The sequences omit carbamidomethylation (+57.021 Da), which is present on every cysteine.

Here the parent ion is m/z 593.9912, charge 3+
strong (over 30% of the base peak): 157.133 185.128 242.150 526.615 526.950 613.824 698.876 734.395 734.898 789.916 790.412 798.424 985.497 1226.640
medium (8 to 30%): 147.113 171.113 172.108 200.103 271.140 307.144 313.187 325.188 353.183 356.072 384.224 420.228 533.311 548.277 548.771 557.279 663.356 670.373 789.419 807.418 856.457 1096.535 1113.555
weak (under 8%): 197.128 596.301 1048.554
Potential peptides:
- ALQAAVLQEWHILCK, 0.99
Molecular formula: C81H130N22O21S
Intensity explained: 83%
Precursor neutral mass: 1778.952 Da
Peptide ends: one end was not made by the enzyme
Order taken from the database: A1-L2
Fragment annotation: a2 157.133, y12++ iso1 734.898, y12++ 734.395, y9++ 613.824, y13-NH3++ iso1 790.412, y11++ 698.876, y13-NH3++ 789.916, b2 185.128, int(LQ) 242.150, y13++ 798.424, y9 1226.640, y7 985.497, y2 307.144, y8 1113.555, b3 313.187, y3 420.228, y5 670.373, y10++ 663.356, y6 856.457, y8-NH3++ 548.771, y4 533.311, y13-H2O++ 789.419, y8++ 557.279, int(QAA) 271.140, int(QA) 200.103, y8-NH3 1096.535, y1 147.113, int(QA-CO) 172.108, b4 384.224, y8-H2O++ 548.277, int(AV) 171.113

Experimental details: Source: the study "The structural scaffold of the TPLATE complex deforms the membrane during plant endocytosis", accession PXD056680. The material is from Arabidopsis thaliana. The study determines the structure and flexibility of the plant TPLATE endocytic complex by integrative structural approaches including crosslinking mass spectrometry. The proteins had been digested by trypsin.